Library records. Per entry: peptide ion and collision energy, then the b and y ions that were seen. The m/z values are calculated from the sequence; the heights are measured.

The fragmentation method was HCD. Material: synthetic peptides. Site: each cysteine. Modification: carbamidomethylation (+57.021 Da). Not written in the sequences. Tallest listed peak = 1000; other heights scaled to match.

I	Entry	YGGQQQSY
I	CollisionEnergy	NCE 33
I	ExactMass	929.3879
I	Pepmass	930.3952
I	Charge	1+
#m/z	Intensität	Zuordnung
182.081	200	y1
221.092	320	b2
269.113	320	y2
278.114	170	b3
397.172	120	y3
406.172	1000	b4
525.230	50	y4
534.231	610	b5
662.289	190	b6
749.321	110	b7

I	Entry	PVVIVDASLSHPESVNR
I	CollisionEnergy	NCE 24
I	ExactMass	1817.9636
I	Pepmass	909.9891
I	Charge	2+
#m/z	Intensität	Zuordnung
197.128	70	b2
296.197	340	b3
409.281	290	b4
475.262	80	y4
508.349	210	b5
623.376	260	b6
694.413	130	b7
701.358	1000	y6
762.394	100	y14^2
811.928	380	y15^2
838.417	630	y7
925.449	510	y8
981.562	220	b10
1038.533	110	y9
1118.620	450	b11
1125.565	230	y10
1196.602	330	y11
1311.629	370	y12
1410.697	280	y13

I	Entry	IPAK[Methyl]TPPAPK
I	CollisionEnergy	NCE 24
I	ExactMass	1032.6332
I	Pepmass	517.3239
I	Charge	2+
#m/z	Intensität	Zuordnung
211.144	50	b2
244.166	230	y2
282.181	10	b3
412.255	40	y4
424.292	10	b4
444.271	40	b9^2
460.782	1000	y9^2
509.308	30	y5
525.340	40	b5
610.356	30	y6
752.466	50	y7
790.482	270	b8
823.504	120	y8
920.556	60	y9

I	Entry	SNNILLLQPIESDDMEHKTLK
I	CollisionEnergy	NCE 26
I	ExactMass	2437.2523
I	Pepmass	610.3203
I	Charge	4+
#m/z	Intensität	Zuordnung
147.113	30	y1
202.082	30	b2
316.125	30	b3
429.209	70	b4
514.920	270	y13^3
542.293	90	b5
595.301	10	y15^3
602.287	40	y10^2
626.398	20	y5
655.377	230	b6
666.809	130	y11^2
723.351	70	y12^2
768.461	60	b7
771.877	1000	y13^2
835.906	30	y14^2
886.482	10	y7
892.448	30	y15^2
896.520	10	b8
948.990	20	y16^2
1203.567	20	y10

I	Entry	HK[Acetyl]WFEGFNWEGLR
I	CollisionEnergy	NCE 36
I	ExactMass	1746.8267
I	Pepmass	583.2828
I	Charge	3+
#m/z	Intensität	Zuordnung
175.119	420	y1
288.203	50	y2
308.172	980	b2
345.224	1000	y3
474.267	840	y4
494.251	360	b3
641.319	350	b4
660.346	790	y5
770.362	130	b5
774.389	630	y6
827.383	390	b6
921.458	100	y7
974.452	120	b7
978.479	230	y8
1088.495	110	b8
1107.522	30	y9

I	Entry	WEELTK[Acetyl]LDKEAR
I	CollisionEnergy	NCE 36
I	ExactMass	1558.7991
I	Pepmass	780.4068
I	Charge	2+
#m/z	Intensität	Zuordnung
175.119	290	y1
246.156	480	y2
316.129	460	b2
375.199	140	y3
445.172	350	b3
451.259	100	y7^2
501.783	140	y8^2
503.294	800	y4
558.325	110	y9^2
618.321	440	y5
622.846	120	y10^2
687.367	100	y11^2
731.405	550	y6
901.510	650	y7
1002.558	1000	y8
1115.642	470	y9
1244.684	580	y10
1373.727	280	y11
1385.695	40	b11

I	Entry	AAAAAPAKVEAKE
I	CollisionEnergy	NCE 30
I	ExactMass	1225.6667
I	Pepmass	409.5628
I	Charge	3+
#m/z	Intensität	Zuordnung
143.081	810	b2
148.060	100	y1
214.119	350	b3
276.155	70	y2
285.156	60	b4
347.193	100	y3
352.203	30	y6^2
387.721	30	y7^2
436.248	1000	y8^2
471.766	330	y9^2
476.235	70	y4
507.285	140	y10^2
542.803	200	y11^2
575.304	90	y5
578.322	50	y12^2
703.398	100	y6
774.436	100	y7
871.488	320	y8
942.525	60	y9
1013.563	20	y10

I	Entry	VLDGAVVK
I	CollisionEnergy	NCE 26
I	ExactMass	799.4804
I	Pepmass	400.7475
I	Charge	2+
#m/z	Intensität	Zuordnung
147.113	50	y1
213.160	160	b2
246.181	150	y2
328.187	20	b3
345.250	40	y3
351.213	30	y7^2
416.287	10	y4
456.245	40	b5
473.308	180	y5
555.314	20	b6
588.335	1000	y6
701.419	420	y7

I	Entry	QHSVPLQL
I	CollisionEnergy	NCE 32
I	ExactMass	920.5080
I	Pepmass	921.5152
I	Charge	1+
#m/z	Intensität	Zuordnung
260.160	380	y2
266.125	500	b2
353.157	570	b3
373.245	70	y3
452.225	330	b4
470.297	1000	y4
549.278	20	b5
569.366	110	y5
662.362	60	b6
790.421	70	b7
793.457	50	y7

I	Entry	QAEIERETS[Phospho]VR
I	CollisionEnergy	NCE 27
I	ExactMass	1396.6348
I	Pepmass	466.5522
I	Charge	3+
#m/z	Intensität	Zuordnung
175.119	400	y1
200.103	320	b2
274.187	530	y2
414.192	380	y6^2
478.714	1000	y7^2
535.255	660	y8^2
599.777	390	y9^2
635.295	230	y10^2

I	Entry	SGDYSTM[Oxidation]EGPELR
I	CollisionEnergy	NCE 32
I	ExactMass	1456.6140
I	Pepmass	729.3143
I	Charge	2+
#m/z	Intensität	Zuordnung
145.061	160	b2
175.119	160	y1
260.088	1000	b3
288.203	300	y2
417.246	20	y3
423.151	90	b4
424.203	40	y7^2
474.726	60	y8^2
510.183	70	b5
514.298	290	y4
518.242	20	y9^2
571.320	750	y5
599.774	30	y10^2
611.231	20	b6
700.362	440	y6
758.266	10	b7
847.398	290	y7
887.309	10	b8
948.445	390	y8
1035.478	530	y9
1198.541	60	y10
1313.568	10	y11

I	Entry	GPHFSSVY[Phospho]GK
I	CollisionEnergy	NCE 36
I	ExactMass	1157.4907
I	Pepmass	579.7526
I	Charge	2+
#m/z	Intensität	Zuordnung
147.113	200	y1
155.081	120	b2
204.134	320	y2
292.140	600	b3
439.209	110	b4
447.164	1000	y3
502.716	460	y8^2
526.241	50	b5
546.232	230	y4
551.242	60	y9^2
613.273	40	b6
633.264	290	y5
712.341	60	b7
720.296	850	y6
867.365	730	y7
955.371	30	b8
1004.424	240	y8
1012.392	20	b9